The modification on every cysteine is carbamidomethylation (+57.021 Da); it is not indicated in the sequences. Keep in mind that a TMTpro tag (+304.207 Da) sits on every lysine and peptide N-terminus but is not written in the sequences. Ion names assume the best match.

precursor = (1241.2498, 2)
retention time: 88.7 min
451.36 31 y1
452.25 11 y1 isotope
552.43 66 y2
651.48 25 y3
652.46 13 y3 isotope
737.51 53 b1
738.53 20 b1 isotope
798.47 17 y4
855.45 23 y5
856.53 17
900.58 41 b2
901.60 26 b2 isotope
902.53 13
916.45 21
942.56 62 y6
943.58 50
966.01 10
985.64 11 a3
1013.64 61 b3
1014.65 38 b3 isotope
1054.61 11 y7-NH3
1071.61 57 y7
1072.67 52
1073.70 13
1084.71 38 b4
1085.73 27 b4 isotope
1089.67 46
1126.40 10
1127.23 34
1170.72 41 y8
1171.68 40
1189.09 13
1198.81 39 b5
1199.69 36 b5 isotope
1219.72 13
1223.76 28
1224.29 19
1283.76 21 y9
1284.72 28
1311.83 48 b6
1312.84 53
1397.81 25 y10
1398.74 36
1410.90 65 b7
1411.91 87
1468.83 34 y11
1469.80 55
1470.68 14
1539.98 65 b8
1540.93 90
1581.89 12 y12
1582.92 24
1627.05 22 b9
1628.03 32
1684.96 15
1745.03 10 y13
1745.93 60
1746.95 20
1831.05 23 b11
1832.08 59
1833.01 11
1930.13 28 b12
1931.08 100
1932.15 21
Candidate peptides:
#1 KYIANLVESGFVTK	confident
Elemental formula: C97[13C]21H192N20[15N]6O30
Monoisotopic mass: 2480.4824 Da
Cleavages seen: 13 of 13
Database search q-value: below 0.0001
Taxon: Streptomyces formicae

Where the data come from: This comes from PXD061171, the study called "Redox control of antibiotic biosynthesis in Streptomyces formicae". The sample was taken from Streptomyces formicae. Sample conditions: material: whole-cell biomass; medium: SFM agar; time: 5 days growth. The digestion used trypsin. The instrument in this experiment was Orbitrap Eclipse; ions were fragmented by CID. Fragment m/z values are accurate only to about 0.5.